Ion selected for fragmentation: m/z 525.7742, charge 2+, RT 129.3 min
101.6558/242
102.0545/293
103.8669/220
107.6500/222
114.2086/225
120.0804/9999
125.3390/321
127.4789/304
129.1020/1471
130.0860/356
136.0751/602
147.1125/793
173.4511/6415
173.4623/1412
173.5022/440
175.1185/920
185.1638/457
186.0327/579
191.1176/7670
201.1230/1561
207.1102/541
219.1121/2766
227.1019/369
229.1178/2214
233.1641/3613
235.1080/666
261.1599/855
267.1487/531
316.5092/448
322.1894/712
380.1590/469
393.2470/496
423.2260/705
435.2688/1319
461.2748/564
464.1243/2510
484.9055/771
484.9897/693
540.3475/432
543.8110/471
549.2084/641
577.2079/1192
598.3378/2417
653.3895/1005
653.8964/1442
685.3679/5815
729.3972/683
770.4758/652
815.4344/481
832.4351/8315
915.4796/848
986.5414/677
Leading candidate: AFFSYLFR
How sure: 99%
Calculated monoisotopic mass: 1049.5335 Da
Mass error: +0.4 ppm
Bonds covered: 6 of 7
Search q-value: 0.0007
Observed mass: 1049.534 Da
Order not shown by the fragments: A1-F2
Fragment annotation:
120.0804	immonium F
136.0751	immonium Y
175.1185	y1
191.1176	a2
219.1121	b2
233.1641	int. LF-CO
235.1080	int. FS
261.1599	int. LF
322.1894	y2
435.2688	y3
598.3378	y4
685.3679	y5
832.4351	y6

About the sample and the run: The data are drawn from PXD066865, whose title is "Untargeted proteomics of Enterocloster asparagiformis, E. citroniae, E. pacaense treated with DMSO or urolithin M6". Conditions of this sample: material: cell lysate; treatment: vehicle (DMSO); time: 4 h. Digestion was done with trypsin. Instrument of acquisition: Orbitrap Fusion.